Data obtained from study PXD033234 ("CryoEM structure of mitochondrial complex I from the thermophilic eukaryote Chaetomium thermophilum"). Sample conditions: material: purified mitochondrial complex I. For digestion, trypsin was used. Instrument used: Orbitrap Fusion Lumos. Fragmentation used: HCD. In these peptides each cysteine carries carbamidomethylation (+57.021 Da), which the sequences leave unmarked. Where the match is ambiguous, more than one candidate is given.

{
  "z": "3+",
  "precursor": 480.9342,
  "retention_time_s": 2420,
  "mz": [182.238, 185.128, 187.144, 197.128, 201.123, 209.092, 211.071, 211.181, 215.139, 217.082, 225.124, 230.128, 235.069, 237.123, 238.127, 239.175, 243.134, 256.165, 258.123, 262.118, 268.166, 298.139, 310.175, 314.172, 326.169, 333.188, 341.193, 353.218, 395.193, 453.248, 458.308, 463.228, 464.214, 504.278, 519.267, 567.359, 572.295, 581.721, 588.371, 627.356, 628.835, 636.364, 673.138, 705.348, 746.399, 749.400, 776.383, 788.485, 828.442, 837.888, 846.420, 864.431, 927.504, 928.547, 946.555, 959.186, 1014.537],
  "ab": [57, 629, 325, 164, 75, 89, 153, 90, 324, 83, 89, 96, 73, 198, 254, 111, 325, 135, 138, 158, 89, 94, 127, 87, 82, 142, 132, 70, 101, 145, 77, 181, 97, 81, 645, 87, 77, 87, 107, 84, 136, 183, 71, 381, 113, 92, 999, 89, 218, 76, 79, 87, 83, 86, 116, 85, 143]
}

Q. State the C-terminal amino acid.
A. The residue is lysine (K).

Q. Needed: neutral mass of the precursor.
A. 1439.781 Da, calculated as (m/z − 1.00728) × 3.

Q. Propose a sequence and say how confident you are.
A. LALESVCTLIGHK
Certainty: 99%

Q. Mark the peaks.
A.
* 185.128 = b2
* 341.193 = y3
* 567.359 = y5
* 572.295 = y10(2+)
* 628.835 = y11(2+)
* 828.442 = y7
* 927.504 = y8
* 1014.537 = y9